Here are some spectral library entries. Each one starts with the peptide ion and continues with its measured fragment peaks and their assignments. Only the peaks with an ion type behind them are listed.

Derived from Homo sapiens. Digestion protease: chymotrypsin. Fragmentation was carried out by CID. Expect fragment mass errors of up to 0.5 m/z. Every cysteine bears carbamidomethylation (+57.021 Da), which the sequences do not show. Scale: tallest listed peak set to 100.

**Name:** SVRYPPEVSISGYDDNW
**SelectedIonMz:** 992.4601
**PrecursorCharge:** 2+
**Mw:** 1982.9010
m/z  relative abundance  annotation
506.3  24  b4
829.4  42  b7
856.3  58  y7
890.5  72  b16^2 or y15-H2O^2
899.5  46  y15^2
928.5  85  b8
929.5  22  b8 13C
983.6  25  precursor-H2O^2
1015.5  23  b9
1056.5  48  y9
1128.6  100  b10
1129.7  30  b10 13C
1155.5  23  y10
1215.6  46  b11
1435.7  30  b13
1478.7  38  y13
Estimated confidence: 99%

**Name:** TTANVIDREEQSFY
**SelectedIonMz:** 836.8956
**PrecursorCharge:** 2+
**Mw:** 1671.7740
m/z  relative abundance  annotation
329.2  21  y2
416.2  17  y3
544.4  21  y4
655.4  23  y5-H2O
656.3  33  y5-NH3
673.3  60  y5
698.6  14  b7-NH3
715.5  26  b7
746.3  90  b13^2
828.2  46  precursor-H2O^2
871.4  20  b8
958.4  14  y7
1000.5  28  b9
1001.5  18  b9 13C
1073.5  23  y8
1074.5  15  y8 13C
1129.6  55  b10
1130.6  40  b10 13C
1186.6  25  y9
1187.5  20  y9 13C
1257.6  100  b11
1258.6  62  b11 13C
1344.7  35  b12
1345.6  34  b12 13C
Estimated confidence: 99%

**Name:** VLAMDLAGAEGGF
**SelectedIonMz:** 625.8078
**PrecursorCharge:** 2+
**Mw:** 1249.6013
m/z  relative abundance  annotation
223.1  10  y2
280.1  14  y3
284.2  12  b3
391.2  10  y4-H2O
409.2  58  y4
410.2  11  y4 13C
415.3  10  b4
480.2  13  y5
512.3  12  b5-H2O
530.3  30  b5
537.2  100  y6
538.3  26  y6 13C
608.2  86  y7
609.3  15  y7 13C
615.4  14  a6
616.7  70  precursor-H2O^2
643.4  41  b6
644.3  8  b6 13C
714.4  94  b7
715.3  32  b7 13C
721.4  31  y8
722.3  9  y8 13C
771.4  16  b8
836.4  28  y9
837.5  14  y9 13C
842.4  97  b9
843.4  29  b9 13C
967.4  13  y10
971.4  47  b10
972.5  16  b10 13C
1028.4  12  b11
1085.5  31  b12
1086.6  19  b12 13C
Estimated confidence: 99%

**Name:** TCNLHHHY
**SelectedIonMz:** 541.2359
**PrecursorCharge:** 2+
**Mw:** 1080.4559
m/z  relative abundance  annotation
262.1  9  b2
319.1  18  y2
358.2  27  b3-H2O
359.2  66  b3-NH3
360.1  9  b3-NH3 13C
450.8  44  b7^2
456.2  19  y3
489.3  7  b4
532.2  100  precursor-H2O^2
593.3  13  y4
626.3  15  b5
763.3  23  b6
764.3  9  b6 13C
820.5  20  y6
821.4  10  y6 13C
Estimated confidence: 99%